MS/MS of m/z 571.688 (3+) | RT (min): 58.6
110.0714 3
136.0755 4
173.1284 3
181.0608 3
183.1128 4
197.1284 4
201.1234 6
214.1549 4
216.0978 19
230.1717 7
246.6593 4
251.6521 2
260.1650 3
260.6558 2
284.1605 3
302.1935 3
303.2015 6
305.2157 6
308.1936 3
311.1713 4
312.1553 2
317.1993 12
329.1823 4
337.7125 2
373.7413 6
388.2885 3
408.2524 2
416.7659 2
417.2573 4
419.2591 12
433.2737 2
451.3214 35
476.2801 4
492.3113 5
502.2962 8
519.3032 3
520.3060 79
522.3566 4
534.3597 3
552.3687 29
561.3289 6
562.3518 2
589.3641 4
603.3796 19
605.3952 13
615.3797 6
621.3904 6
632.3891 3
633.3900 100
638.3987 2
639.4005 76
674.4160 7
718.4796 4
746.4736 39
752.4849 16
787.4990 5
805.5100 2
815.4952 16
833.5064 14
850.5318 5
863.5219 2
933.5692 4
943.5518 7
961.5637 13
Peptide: [TMTpro]-NTLLSQISTK[TMTpro]
Confidence: very strong
Modifications: a TMTpro tag on the N-terminus and a TMTpro tag on K10 | Molecular formula: C63[13C]14H135N15[15N]4O23 | Matched intensity: 78% | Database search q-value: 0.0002 | From protein: Golgin subfamily B member 1 (GOLGB1, Q14789) | Protein positions: 1871-1880 | Organism: Homo sapiens | Order taken from the database: none
Explained peaks:
633.3900  b3
520.3060  b2
639.4005  y3
746.4736  b4
451.3214  y1
552.3687  y2
216.0978  internal-SQ
815.4952  b5-H2O
752.4849  y4
833.5064  b5
961.5637  b6
605.3952  a3
419.2591  b1
502.2962  b2-H2O
943.5518  b6-H2O
305.2157  tag ion
615.3797  b3-H2O
621.3904  y3-H2O
201.1234  internal-LS
492.3113  a2
183.1128  internal-LS-H2O
329.1823  internal-LSQ
311.1713  internal-LSQ-H2O
933.5692  a6
718.4796  a4
173.1284  internal-LS-CO
534.3597  y2-H2O
863.5219  y5-NH3
805.5100  a5

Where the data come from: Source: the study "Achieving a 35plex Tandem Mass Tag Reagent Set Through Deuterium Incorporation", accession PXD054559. The material is from Homo sapiens. The sample: material: cells. Protein cleavage by trypsin. Fragmentation by HCD.